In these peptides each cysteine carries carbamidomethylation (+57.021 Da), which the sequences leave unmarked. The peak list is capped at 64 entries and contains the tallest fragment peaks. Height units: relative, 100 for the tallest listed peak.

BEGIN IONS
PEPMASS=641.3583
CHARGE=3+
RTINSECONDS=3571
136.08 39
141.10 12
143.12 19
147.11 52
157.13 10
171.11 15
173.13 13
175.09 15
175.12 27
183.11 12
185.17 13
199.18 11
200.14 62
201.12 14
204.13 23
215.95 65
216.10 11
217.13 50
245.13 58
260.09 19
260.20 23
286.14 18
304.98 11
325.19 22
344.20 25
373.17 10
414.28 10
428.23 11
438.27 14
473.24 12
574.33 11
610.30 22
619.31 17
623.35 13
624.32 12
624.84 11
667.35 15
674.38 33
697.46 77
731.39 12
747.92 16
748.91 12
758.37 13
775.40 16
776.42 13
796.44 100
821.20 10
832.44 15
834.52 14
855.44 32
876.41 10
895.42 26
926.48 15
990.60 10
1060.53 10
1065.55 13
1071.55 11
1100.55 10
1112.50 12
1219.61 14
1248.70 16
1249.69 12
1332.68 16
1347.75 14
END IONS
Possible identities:
* MAKPFVEEGVHPQVIIK, 99%
Modified residues: none
Formula: C89H144N22O23S
Matched intensity: 36%
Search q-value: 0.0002
Ions assigned: {"147.11": "y1", "175.09": "a2", "260.20": "y2", "286.14": "int EGV", "325.19": "int PQV", "344.20": "int PFV", "428.23": "b4", "473.24": "int PFVE", "624.84": "y11++", "674.38": "b6", "697.46": "y6", "747.92": "y13++", "775.40": "b14++", "796.44": "y14++", "834.52": "y7", "990.60": "y9", "1248.70": "y11", "1347.75": "y12"}

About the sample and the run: Enzyme used for proteolysis: trypsin. Acquisition details: instrument Q Exactive HF-X, fragmentation HCD.